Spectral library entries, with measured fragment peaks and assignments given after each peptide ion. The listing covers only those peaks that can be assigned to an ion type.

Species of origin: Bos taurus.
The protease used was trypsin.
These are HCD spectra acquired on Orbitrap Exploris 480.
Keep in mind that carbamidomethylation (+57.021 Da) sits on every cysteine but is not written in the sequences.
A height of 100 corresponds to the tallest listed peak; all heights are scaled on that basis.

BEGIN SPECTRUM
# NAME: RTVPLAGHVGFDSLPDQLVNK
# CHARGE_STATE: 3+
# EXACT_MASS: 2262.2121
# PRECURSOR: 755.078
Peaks
#1 <110.071, 100.0> = imm. H
#2 <120.081, 26.8> = imm. F
#3 <129.102, 42.1> = y1-H2O
#4 <130.086, 13.5> = y1-NH3
#5 <131.081, 20.4> = y2++
#6 <147.113, 24.1> = y1
#7 <197.128, 16.1> = VP internal
#8 <261.155, 34.1> = y2
#9 <341.146, 25.6> = PDQ internal
#10 <357.224, 9.8> = b3
#11 <360.223, 11.6> = y3
#12 <416.743, 84.9> = b8++
#13 <454.229, 15.1> = LPDQ internal
#14 <466.278, 16.4> = b9++
#15 <494.788, 25.3> = b10++
#16 <553.302, 9.7> = PDQLV internal
#17 <625.835, 28.4> = b12++
#18 <638.398, 11.8> = b6
#19 <660.346, 29.1> = b13-H2O++
#20 <669.353, 32.7> = b13++
#21 <695.421, 78.8> = b7
#22 <716.889, 41.8> = b14-H2O++
#23 <725.895, 23.3> = b14++
#24 <813.447, 41.4> = y7
#25 <831.934, 19.7> = b16++
#26 <895.963, 23.2> = b17++
#27 <896.464, 30.4> = y17-H2O++
#28 <1013.566, 9.8> = y9
#29 <1128.589, 10.8> = y10
#30 <1332.680, 29.4> = y12
#31 <1450.783, 14.9> = b14
END SPECTRUM
Certainty: 99%

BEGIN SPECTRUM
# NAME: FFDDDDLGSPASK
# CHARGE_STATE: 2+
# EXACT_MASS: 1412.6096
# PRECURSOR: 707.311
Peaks
#1 <120.081, 100.0> = imm. F
#2 <129.102, 20.2> = y1-H2O
#3 <130.086, 4.8> = y1-NH3
#4 <147.113, 9.4> = y1
#5 <234.145, 7.6> = y2
#6 <267.149, 39.7> = a2
#7 <295.143, 4.7> = b2
#8 <402.234, 28.2> = y4
#9 <489.268, 5.0> = y5
#10 <546.288, 12.4> = y6
#11 <659.373, 7.2> = y7
#12 <774.404, 5.3> = y8
#13 <889.427, 5.3> = y9
#14 <1004.449, 9.4> = y10
#15 <1119.482, 19.7> = y11
END SPECTRUM
Certainty: 99%